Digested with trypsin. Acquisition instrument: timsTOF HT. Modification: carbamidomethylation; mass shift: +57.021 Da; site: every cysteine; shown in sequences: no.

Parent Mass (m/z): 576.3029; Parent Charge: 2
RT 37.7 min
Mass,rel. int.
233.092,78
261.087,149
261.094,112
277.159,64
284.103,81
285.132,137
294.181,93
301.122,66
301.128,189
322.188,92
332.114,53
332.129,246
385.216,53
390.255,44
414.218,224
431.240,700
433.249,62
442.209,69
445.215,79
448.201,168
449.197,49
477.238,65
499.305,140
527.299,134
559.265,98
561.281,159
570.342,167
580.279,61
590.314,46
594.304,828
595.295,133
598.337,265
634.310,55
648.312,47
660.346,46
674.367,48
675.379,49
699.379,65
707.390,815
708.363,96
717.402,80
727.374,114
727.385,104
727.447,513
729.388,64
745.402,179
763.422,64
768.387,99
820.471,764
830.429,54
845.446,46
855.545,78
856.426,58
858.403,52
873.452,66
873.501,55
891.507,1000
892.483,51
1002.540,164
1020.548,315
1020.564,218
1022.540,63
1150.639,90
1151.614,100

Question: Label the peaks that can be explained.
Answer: y2 +FK at 294.181 | y3 +H at 431.240 | y4 +Y at 594.304 | y5 +I at 707.390 | y6 +L at 820.471 | y7 +A at 891.507 | y8 +E at 1020.548 | b2 +ME at 261.087 | b3 +A at 332.129 | b4 +L at 445.215 | y2-NH3 at 277.159 | y3-NH3 at 414.218 | y8-H2O at 1002.540 | a2 at 233.092 | int(HF) at 285.132 | int(YH) at 301.128 | int(LIYH) at 527.299 | int(IYHF) at 561.281

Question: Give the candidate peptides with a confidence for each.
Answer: MEALIYHFK, 0.99

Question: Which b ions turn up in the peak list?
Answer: b2, b3 and b4.

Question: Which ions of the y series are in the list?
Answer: y2, y3, y4, y5, y6, y7 and y8.

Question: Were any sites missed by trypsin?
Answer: No.

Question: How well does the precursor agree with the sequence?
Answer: The calculated m/z equals 576.2995; accordingly, the error equals +5.9 ppm.